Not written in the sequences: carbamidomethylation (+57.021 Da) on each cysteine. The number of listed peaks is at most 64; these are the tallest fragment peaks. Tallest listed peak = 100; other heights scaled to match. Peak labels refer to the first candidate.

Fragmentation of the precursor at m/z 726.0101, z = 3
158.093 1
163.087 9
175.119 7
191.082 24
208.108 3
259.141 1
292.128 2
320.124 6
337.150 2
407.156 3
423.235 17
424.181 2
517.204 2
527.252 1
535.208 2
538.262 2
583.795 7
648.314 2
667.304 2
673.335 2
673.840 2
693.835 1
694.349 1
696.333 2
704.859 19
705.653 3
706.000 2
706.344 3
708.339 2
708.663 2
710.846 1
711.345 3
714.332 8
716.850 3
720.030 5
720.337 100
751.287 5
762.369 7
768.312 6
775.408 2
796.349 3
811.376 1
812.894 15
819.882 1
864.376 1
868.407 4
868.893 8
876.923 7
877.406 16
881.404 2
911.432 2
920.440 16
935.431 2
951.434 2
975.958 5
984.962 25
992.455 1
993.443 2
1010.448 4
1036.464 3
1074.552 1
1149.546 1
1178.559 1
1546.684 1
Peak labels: none made
Assignment: none found

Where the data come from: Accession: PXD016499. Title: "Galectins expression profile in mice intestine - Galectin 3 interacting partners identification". The sample material stems from Mus musculus. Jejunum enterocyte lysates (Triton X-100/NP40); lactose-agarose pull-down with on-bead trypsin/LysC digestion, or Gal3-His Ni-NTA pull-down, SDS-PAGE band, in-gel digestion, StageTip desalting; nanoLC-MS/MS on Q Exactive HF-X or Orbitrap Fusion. Sample conditions: strain: C57BL/6; material: jejunum enterocytes. Protease used: trypsin. MS/MS fragmentation: HCD.